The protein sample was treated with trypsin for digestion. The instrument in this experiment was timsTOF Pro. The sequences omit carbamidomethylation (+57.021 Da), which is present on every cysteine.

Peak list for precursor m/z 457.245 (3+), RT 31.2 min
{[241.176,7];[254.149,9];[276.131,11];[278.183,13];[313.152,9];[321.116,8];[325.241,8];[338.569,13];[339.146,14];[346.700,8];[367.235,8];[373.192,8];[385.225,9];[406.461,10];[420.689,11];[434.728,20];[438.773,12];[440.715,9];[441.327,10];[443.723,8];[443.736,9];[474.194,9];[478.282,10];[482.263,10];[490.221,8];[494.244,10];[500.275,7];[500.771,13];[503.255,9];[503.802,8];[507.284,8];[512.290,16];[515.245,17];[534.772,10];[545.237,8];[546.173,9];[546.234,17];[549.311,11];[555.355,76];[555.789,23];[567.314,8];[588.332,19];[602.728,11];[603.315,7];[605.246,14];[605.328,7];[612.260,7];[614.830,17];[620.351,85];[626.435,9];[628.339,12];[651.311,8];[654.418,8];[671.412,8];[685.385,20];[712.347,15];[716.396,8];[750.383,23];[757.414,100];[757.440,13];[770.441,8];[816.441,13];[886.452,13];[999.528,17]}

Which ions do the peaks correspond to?
y4 478.282, y5 +A 549.311, y6 +A 620.351, y7 +H 757.414, y8 +E 886.452, y8^2+ 443.736, y9 +L 999.528, y9^2+ 500.275, b7 750.383, y6-17 603.315, y8-18^2+ 434.728, y10-18^2+ 555.789, y11-18^2+ 605.328

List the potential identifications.
AAVELEHAAGFVR
Estimated probability: 0.99

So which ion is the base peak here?
m/z 757.414, ion y7, the last 7 residues (HAAGFVR), charge 1+.